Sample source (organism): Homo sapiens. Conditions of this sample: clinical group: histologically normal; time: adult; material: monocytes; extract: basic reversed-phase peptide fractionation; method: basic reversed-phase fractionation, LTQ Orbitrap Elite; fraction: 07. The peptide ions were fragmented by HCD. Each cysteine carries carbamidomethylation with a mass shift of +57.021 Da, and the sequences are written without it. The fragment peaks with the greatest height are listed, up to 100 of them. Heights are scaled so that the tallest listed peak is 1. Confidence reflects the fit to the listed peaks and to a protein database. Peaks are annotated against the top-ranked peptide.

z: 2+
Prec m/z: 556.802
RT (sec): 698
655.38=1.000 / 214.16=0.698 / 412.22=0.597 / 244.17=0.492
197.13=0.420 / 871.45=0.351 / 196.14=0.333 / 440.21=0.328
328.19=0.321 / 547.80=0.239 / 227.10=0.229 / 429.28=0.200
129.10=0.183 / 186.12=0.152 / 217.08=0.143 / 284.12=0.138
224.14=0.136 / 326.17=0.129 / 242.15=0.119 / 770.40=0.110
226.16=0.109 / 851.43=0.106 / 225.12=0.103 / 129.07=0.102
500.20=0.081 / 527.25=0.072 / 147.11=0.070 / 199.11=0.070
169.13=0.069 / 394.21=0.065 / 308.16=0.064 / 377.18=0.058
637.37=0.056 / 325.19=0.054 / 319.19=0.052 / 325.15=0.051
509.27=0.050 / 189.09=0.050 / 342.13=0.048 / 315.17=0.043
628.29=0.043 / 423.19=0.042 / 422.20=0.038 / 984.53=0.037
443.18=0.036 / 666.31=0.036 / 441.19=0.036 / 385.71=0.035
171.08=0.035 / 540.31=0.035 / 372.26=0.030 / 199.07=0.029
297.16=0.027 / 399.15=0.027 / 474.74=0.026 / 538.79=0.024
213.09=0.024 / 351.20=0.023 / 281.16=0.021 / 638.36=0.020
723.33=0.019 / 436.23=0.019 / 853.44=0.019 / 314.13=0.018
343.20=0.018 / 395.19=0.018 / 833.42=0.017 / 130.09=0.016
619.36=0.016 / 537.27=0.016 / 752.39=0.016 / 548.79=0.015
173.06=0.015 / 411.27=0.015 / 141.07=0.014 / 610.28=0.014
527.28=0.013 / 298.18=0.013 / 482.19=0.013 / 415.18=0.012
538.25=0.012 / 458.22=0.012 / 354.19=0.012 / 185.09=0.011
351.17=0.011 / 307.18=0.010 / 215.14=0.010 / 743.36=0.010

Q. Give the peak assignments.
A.
  147.11 y1 +K
  244.17 y2 +P
  372.26 y3 +K
  429.28 y4 +G
  655.38 y6 +PE
  328.19 y6^2
  770.40 y7 +D
  385.71 y7^2
  871.45 y8 +T
  436.23 y8^2
  984.53 y9 +I
  242.15 b2 +QI
  343.20 b3 +T
  458.22 b4 +D
  129.10 y1-H2O
  130.09 y1-NH3
  226.16 y2-H2O
  411.27 y4-H2O
  540.31 y5-H2O
  637.37 y6-H2O
  319.19 y6-H2O^2
  752.39 y7-H2O
  853.44 y8-H2O
  224.14 b2-H2O
  225.12 b2-NH3
  325.19 b3-H2O
  326.17 b3-NH3
  440.21 b4-H2O
  441.19 b4-NH3
  537.27 b5-H2O
  538.25 b5-NH3
  666.31 b6-H2O
  723.33 b7-H2O
  851.43 b8-H2O
  474.74 b9-H2O^2
  214.16 a2
  547.80 p-H2O^2
  185.09 internal DP-CO
  186.12 internal GK
  189.09 internal TD-CO
  197.13 internal IT-H2O
  199.07 internal TD-H2O
  199.11 internal PE-CO
  213.09 internal DP
  215.14 internal IT
  217.08 internal TD
  227.10 internal PE
  284.12 internal PEG
  297.16 internal EGK-H2O
  314.13 internal TDP
  315.17 internal EGK
  342.13 internal DPE
  399.15 internal DPEG
  412.22 internal PEGK
  443.18 internal TDPE
  509.27 internal PEGKP

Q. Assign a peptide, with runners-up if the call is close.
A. QITDPEGKPK, 99%

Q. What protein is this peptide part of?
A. Filamin-A (FLNA, P21333), residues 1583 to 1592.